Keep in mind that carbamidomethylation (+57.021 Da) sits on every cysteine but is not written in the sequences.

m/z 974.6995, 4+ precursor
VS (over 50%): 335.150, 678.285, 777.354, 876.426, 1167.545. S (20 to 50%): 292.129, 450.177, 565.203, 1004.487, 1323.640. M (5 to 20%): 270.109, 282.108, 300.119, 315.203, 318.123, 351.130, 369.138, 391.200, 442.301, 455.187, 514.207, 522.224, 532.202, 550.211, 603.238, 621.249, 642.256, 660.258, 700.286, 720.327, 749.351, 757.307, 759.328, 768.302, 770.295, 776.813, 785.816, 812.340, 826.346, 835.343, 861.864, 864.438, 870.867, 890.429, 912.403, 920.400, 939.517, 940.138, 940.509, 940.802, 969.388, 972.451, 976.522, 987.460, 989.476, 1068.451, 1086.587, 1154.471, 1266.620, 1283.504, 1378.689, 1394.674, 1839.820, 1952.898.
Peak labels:
int GPD 270.109
int PDS-18 282.108
int YQ 292.129
int PDS 300.119
y2-17 318.123
y2 335.150
int VYQ 391.200
y3 450.177
int HMW 455.187
b5 514.207
int PDSSY 550.211
y4 565.203
int PDSSYA 621.249
b12^2 642.256
y5 678.285
b6 700.286
b7 757.307
b15-18^2 776.813
y6 777.354
b15^2 785.816
b16-18^2 826.346
b16^2 835.343
b17-18^2 861.864
b17^2 870.867
y7 876.426
b18^2 920.400
b9 969.388
y17^2 972.451
y8-17 987.460
y8 1004.487
b11 1154.471
y9 1167.545
y10 1266.620
b12 1283.504
y11 1323.640
y12 1394.674
b19 1952.898
First choice: TSGHMWGPDGQEADTVAVLPDSSYAGVYQVVIDDCR - 0.99
Modified residues: only the fixed ones | Elemental formula: C167H251N45O59S2 | Mass error: +5.7 ppm | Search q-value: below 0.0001 | Protein match: Isocitrate dehydrogenase [NADP] (OGH68_02870, A0ABY6I0M4) | Protein positions: 357-392 | Stretches of unproven order: T1-M5, P8-D9, G10-Q11, A13-T15, P20-Y24, C35-R36

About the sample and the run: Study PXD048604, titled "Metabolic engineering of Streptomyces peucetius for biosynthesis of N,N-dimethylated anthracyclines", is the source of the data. Sample origin: Streptomyces peucetius subsp. caesius. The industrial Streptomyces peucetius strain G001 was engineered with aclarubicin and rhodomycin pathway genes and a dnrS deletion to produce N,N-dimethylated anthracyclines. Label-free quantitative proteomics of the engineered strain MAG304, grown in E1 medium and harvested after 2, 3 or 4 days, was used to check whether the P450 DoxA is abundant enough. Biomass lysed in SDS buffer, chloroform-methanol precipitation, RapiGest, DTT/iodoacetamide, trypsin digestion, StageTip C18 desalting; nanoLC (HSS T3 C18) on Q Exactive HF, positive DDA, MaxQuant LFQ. The protein sample was treated with trypsin for digestion. Spectra were acquired by HCD fragmentation; the instrument was Q Exactive HF.